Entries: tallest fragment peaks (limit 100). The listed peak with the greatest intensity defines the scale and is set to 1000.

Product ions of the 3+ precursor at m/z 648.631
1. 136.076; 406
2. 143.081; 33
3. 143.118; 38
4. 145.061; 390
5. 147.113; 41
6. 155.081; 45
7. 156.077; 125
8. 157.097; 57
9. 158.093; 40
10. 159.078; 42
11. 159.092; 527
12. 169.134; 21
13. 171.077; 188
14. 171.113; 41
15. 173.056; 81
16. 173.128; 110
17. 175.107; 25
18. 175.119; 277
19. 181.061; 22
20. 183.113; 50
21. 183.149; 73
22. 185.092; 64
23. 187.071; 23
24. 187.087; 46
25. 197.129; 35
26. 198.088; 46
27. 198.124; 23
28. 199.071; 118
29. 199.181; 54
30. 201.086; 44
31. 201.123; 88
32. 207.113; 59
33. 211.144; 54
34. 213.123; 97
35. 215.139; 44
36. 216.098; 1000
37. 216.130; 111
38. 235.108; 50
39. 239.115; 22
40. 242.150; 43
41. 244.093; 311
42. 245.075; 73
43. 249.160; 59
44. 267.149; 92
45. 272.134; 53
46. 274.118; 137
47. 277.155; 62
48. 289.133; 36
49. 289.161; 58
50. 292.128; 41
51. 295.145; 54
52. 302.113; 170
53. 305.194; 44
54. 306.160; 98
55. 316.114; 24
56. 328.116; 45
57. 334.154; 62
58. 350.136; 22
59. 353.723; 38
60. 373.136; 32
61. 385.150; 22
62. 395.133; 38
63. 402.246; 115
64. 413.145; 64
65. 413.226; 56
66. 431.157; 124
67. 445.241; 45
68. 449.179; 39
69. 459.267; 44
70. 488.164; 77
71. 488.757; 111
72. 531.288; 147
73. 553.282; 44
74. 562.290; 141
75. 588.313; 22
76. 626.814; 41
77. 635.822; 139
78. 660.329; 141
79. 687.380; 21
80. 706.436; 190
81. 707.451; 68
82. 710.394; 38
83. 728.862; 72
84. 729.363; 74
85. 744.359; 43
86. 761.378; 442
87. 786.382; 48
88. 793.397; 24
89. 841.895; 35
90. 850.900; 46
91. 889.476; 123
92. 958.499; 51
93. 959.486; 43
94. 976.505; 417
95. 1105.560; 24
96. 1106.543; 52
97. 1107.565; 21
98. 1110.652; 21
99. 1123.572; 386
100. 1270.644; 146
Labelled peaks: a1 (145.061); y1-17 (158.093); immonium W (159.092); b1 (173.056); y1 (175.119); internal AE (201.086); internal FS-28 (207.113); a2 (216.098); internal FS (235.108); b2 (244.093); internal ED (245.075); internal FF-28 (267.149); y2-17 (272.134); internal DW-28 (274.118); y2 (289.161); internal FF (295.145); internal DW (302.113); internal WF-28 (306.160); internal AED (316.114); internal WF (334.154); b3 (373.136); y3 (402.246); internal EDW-18 (413.145); internal EDW (431.157); y7^2+ (445.241); internal DWF (449.179); b4 (488.164); y8^2+ (488.757); y4 (531.288); y9-18^2+ (553.282); y9^2+ (562.290); y10-18^2+ (626.814); y10^2+ (635.822); y5 (660.329); y11^2+ (728.862); y11^2+ M+1 (729.363); y6-17 (744.359); y6 (761.378); y12^2+ (786.382); y13-18^2+ (841.895); y13^2+ (850.900); y7 (889.476); y8-18 (958.499); y8-17 (959.486); y8 (976.505); y9-18 (1105.560); y9-17 (1106.543); y9 (1123.572); y10 (1270.644)
Match: (cam)-DAEDWFFSKTEELNR
P(correct): 0.90
Mods: carbamidomethylation on the N-terminus; Backbone bonds with an ion: 14 of 14; From protein: Keratin, type I cytoskeletal 17 (KRT17, Q04695); Position in protein: 270-284; Organism: Homo sapiens; Measured neutral mass: 1942.871 Da; Order taken from the database: none

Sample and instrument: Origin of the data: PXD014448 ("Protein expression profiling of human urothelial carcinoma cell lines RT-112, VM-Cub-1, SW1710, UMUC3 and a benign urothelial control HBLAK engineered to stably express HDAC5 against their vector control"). The sample material stems from Homo sapiens. Recorded for this sample: strain: HBLAK; material: cultured cells; genotype: empty vector control; health: benign urothelial; medium: CnT-Prime epithelial culture medium. Digested with trypsin. Measured on Q Exactive (HCD).